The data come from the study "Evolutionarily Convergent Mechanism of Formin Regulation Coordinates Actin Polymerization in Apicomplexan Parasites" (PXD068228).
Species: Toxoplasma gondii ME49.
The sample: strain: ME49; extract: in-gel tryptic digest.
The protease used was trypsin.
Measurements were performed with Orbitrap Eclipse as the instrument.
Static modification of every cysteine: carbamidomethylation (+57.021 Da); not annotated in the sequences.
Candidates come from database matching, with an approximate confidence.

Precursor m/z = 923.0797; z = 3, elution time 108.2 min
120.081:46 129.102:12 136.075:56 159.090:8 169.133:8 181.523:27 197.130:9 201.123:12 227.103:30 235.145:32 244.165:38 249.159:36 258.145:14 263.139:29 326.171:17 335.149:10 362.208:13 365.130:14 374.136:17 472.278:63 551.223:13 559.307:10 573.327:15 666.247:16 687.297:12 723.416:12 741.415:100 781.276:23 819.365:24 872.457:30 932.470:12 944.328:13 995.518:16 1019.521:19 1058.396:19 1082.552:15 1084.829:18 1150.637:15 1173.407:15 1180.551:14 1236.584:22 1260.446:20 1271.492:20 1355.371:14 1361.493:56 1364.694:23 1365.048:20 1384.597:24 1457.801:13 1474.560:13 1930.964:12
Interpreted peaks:
335.149 y2 +CR
551.223 y4 +SE
666.247 y5 +D
781.276 y6 +D
944.328 y7 +Y
1058.396 y8 +N
1173.407 y9 +D
1260.446 y10 +S
1361.493 y11 +T
1474.560 y12 +L
263.139 b2 +VY
362.208 b3 +V
1180.551 b10
235.145 a2
326.171 VPE internal
374.136 PEM(ox) internal
120.081 imm(F)
136.075 imm(Y)
Assignment: VYVPEM(ox)IFGQLLTSDNYDDSECR (confidence 99%)
Modified residues: oxidation on M6
Formula: C119H179N29O43S2
Cleavages seen: 13 of 22
Organism: Toxoplasma gondii